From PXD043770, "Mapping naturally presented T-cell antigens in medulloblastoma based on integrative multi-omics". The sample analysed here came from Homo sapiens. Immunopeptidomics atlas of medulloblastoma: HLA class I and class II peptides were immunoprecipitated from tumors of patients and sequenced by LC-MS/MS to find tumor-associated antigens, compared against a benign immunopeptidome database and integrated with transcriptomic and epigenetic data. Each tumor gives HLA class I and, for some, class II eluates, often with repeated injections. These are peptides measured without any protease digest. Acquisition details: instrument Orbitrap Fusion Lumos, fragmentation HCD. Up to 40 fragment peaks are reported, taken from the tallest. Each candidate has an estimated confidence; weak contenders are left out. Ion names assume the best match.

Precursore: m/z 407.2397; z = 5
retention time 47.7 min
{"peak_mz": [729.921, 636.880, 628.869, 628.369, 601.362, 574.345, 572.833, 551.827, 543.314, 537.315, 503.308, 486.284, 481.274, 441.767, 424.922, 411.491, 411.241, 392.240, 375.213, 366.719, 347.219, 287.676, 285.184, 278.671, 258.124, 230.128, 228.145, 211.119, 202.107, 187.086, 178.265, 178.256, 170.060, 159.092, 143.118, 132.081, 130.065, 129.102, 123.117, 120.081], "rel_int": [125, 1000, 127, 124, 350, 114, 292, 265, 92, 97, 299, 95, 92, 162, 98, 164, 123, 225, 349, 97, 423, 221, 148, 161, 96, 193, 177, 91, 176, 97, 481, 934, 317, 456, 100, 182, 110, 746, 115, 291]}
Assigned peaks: 120.08 -> F immonium; 129.10 -> y1-H2O; 159.09 -> W immonium; 211.12 -> b2-NH3; 228.15 -> b2; 230.13 -> int. AW-CO; 258.12 -> int. AW; 278.67 -> b5-H2O^2; 287.68 -> b5^2; 347.22 -> a3; 375.21 -> b3; 424.92 -> y11^3; 486.28 -> b4-NH3; 503.31 -> b4; 543.31 -> y9-NH3^2; 551.83 -> y9^2; 574.35 -> b5; 601.36 -> y10^2; 628.37 -> y11-NH3^2; 628.87 -> y11-NH3^2 13C; 636.88 -> y11^2; 729.92 -> y12^2
Candidate sequences:
* RAFKAWAVARLSQRFPK: 0.90
Modified residues: none
Calculated monoisotopic mass: 2031.1643 Da
Precursor mass error: -1.1 ppm
Intensity explained: 60%
Backbone bonds with an ion: 7 of 16
Precursor neutral mass: 2031.162 Da
Order not fixed by the main ion series: R1-A2, A9-K17